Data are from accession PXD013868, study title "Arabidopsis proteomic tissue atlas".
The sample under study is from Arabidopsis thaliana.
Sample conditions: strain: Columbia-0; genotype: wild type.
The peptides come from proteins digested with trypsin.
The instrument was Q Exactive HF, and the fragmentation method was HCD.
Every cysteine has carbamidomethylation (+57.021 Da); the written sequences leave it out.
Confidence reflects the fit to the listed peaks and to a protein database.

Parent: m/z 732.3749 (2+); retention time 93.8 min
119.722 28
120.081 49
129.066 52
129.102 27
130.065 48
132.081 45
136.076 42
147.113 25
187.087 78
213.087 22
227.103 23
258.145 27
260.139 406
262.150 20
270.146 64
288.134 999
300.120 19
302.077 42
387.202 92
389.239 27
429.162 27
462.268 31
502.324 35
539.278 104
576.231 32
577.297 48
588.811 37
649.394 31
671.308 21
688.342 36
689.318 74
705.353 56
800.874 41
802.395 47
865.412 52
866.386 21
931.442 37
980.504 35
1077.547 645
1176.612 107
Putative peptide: TWVPDSEFLLEK [99%]
Mods: none | Molecular formula: C69H102N14O21 | Theoretical neutral mass: 1462.7344 Da | Mass error: +0.6 ppm | Order taken from the database: T1-W2, P4-E7, L10-E11
Matched peaks:
119.722 28 unassigned
120.081 49 Imm-F
129.066 52 unassigned
129.102 27 y1-H2O
130.065 48 unassigned
132.081 45 unassigned
136.076 42 unassigned
147.113 25 y1
187.087 78 unassigned
213.087 22 internal PD
227.103 23 unassigned
258.145 27 y2-H2O
260.139 406 a2
262.150 20 unassigned
270.146 64 unassigned
288.134 999 b2
300.120 19 internal PDS
302.077 42 unassigned
387.202 92 b3
389.239 27 y3
429.162 27 internal PDSE
462.268 31 unassigned
502.324 35 y4
539.278 104 y9++
576.231 32 internal PDSEF
577.297 48 unassigned
588.811 37 y10++
649.394 31 y5
671.308 21 unassigned
688.342 36 unassigned
689.318 74 internal PDSEFL
705.353 56 unassigned
800.874 41 unassigned
802.395 47 unassigned
865.412 52 unassigned
866.386 21 unassigned
931.442 37 unassigned
980.504 35 unassigned
1077.547 645 y9
1176.612 107 y10